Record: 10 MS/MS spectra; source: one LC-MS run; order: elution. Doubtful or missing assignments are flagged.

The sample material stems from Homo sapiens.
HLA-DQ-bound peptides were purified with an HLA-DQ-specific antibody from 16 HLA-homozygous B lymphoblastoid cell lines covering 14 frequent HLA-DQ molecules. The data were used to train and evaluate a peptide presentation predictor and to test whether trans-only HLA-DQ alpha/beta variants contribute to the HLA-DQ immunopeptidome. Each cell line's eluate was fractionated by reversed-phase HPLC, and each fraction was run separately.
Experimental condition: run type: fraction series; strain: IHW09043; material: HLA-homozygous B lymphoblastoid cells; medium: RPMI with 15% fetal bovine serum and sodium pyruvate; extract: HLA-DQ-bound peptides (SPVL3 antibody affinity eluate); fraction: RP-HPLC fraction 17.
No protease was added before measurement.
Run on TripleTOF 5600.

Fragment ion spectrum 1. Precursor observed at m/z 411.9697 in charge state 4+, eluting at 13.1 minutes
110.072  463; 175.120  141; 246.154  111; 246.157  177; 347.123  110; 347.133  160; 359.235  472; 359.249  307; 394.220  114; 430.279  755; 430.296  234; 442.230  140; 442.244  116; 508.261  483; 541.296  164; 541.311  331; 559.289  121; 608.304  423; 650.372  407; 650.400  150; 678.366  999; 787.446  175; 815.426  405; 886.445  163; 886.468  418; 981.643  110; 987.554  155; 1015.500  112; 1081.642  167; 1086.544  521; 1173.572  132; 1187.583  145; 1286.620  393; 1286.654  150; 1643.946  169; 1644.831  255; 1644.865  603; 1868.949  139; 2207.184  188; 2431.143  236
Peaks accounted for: y1+ (175.120) | y2+ (246.157) | y3+ (359.235) | y4+ (430.279) | b4+ (442.244) | b5+ (541.311) | b6+ (678.366) | b7+ (815.426) | b8+ (886.468) | b9+ (1015.500) | b9++ (508.261) | b10+ (1086.544) | b11++ (608.304) | b12+ (1286.620) | a6+ (650.372) | a7+ (787.446) | prec+ (1644.865) | H immonium (110.072)
Peptide: DRVAVHHAEAEALAR - high
PTMs: none
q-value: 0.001

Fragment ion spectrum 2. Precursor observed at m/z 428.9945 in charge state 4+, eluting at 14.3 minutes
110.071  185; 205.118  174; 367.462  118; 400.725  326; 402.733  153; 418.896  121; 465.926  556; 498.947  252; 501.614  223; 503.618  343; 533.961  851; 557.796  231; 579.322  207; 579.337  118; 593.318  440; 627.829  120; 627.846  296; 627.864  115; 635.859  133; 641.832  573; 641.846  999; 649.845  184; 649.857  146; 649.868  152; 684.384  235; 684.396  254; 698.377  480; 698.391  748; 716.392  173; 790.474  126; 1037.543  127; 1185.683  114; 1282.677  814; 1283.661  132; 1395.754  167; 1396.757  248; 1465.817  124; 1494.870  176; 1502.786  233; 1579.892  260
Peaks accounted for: y2+ (205.118) | y14++ (716.392) | y15+++ (501.614) | y16+++ (533.961) | y16++++ (400.725) | b14+ (1395.754) | b14++ (698.377) | b14+++ (465.926) | b15+++ (503.618) | H immonium (110.071) | b14+ iso1 (1396.757)
Peptide: LPAGPRPSTPGRAHLVS - fairly high
PTMs: none
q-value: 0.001

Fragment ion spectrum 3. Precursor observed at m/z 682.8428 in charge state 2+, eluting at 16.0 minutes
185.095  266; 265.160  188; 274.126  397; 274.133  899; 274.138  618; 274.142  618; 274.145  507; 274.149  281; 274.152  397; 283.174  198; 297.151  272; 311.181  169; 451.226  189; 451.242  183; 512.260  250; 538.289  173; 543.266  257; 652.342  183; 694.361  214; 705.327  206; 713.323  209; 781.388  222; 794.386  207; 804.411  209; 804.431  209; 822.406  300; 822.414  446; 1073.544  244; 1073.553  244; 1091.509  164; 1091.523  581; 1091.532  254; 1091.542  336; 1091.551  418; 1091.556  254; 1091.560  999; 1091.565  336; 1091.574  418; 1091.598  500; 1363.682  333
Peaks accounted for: y3+ (274.138) | y6+ (543.266) | b4+ (311.181) | b8+ (694.361) | b10+ (822.414) | b13+ (1091.551) | b10-H2O+ (804.411) | b13-H2O+ (1073.544) | a4+ (283.174)
Peptide: GPGVPQASGAPATPSA - fairly high
PTMs: none
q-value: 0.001

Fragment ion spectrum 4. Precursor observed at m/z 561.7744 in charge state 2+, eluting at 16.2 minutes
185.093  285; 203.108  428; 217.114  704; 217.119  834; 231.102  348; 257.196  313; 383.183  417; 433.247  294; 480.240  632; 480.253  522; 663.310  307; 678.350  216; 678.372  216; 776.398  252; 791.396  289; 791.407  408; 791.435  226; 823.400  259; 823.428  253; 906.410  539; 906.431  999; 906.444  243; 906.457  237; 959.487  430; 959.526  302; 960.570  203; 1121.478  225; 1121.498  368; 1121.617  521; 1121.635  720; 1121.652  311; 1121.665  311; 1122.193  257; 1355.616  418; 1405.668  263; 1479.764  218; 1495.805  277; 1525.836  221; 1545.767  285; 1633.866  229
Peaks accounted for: y2+ (217.119) | b10+ (791.407) | b11+ (906.431) | y7-H2O+ (678.350)
Peptide: GPAGGSPPGIDPT - low

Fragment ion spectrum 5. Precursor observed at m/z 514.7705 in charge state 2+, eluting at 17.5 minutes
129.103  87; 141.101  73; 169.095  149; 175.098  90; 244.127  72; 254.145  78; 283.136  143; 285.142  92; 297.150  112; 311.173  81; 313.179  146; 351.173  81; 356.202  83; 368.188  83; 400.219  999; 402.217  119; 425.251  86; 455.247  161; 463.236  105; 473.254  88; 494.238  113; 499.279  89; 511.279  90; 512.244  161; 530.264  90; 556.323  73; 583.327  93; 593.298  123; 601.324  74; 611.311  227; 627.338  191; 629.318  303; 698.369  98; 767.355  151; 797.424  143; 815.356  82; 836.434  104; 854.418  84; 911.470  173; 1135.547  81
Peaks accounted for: y5+ (400.219) | y6+ (499.279) | y7+ (556.323) | y8+ (627.338) | y9+ (698.369) | b6+ (473.254) | b7+ (530.264) | b8+ (629.318) | b10+ (797.424) | b11+ (854.418) | b12+ (911.470) | b7-H2O+ (512.244) | b8-H2O+ (611.311) | b11-H2O+ (836.434) | a8+ (601.324) | int. PA-CO (141.101) | int. PA (169.095) | int. SVG (244.127) | int. GVP (254.145) | int. PAGG (283.136)
Peptide: SSVGAAGVPAGGV - high
PTMs: none
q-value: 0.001

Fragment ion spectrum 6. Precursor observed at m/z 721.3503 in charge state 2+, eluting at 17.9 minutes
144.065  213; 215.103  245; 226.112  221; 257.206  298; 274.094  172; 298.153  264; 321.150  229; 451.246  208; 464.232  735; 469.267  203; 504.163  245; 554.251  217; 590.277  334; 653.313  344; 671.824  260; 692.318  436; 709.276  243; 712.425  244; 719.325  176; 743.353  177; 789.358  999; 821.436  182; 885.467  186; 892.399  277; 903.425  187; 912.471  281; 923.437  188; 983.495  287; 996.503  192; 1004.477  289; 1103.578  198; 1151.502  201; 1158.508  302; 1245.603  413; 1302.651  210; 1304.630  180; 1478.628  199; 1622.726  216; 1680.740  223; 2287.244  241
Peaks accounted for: y5+ (464.232) | y7+ (692.318) | y8+ (789.358) | y11+ (1004.477) | y13+ (1158.508) | y14+ (1245.603) | y15++ (671.824) | b8+ (653.313)
Peptide: VPSGPSGAPPMPGGPH - fairly high
PTMs: none
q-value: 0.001

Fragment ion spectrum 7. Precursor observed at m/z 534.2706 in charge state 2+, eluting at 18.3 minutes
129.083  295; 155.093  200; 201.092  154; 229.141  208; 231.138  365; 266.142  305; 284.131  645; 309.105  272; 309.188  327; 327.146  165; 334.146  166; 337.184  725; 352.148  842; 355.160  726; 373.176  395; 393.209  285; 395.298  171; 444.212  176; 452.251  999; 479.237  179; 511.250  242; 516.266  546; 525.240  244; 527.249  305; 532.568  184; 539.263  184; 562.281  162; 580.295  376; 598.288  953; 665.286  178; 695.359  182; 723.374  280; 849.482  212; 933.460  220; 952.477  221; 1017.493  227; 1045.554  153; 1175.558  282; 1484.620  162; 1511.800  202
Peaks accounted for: y5+ (452.251) | y8+ (695.359) | b2+ (201.092) | b4+ (373.176) | b5+ (444.212) | b11+ (952.477) | y4-H2O+ (337.184) | b3-H2O+ (284.131) | b4-H2O+ (355.160) | b6-H2O+ (527.249) | b7-H2O+ (598.288)
Peptide: (ac)-SATAATAPPAAP - fairly high
PTMs: acetylation on the N-terminus
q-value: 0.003

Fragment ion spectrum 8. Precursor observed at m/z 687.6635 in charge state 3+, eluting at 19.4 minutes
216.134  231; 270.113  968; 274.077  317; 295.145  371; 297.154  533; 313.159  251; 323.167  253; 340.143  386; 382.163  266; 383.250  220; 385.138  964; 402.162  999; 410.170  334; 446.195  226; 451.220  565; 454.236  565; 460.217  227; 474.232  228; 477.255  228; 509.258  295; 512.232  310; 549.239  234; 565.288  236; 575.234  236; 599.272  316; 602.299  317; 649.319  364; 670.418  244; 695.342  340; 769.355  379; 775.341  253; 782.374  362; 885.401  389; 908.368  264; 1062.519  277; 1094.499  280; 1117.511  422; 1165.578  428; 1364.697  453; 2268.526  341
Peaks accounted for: none made
Peptide: not identified

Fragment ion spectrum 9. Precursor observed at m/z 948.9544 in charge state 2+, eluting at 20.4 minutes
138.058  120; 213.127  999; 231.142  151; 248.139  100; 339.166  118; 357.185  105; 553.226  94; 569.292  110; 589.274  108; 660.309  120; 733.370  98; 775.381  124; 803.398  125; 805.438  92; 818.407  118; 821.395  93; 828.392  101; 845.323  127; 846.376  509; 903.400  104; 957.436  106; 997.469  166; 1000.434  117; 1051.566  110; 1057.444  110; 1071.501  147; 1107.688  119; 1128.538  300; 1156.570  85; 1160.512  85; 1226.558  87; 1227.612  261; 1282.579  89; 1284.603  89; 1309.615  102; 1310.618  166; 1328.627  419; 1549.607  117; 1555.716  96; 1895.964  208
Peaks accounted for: y2+ (213.127) | y6+ (569.292) | y12+ (1051.566) | b6+ (660.309) | b8+ (846.376) | b10+ (1000.434) | b11+ (1071.501) | b12+ (1128.538) | b13+ (1227.612) | b14+ (1328.627) | b3-H2O+ (248.139) | b8-H2O+ (828.392) | b14-H2O+ (1310.618) | int. TPAS (357.185) | int. PPHQE (589.274)
Peptide: APPHQEGEPGAGVTPASTPP - fairly high
PTMs: none
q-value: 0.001

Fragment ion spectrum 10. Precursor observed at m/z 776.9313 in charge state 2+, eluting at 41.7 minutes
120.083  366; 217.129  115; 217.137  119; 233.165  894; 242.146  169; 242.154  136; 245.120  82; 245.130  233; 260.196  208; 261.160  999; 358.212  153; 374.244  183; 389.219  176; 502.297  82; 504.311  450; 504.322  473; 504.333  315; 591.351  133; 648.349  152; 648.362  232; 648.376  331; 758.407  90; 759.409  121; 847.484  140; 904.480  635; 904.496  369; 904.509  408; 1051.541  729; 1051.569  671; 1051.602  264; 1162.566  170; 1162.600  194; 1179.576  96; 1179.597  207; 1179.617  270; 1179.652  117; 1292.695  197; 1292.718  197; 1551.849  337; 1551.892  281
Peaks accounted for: none made
Peptide: no reliable match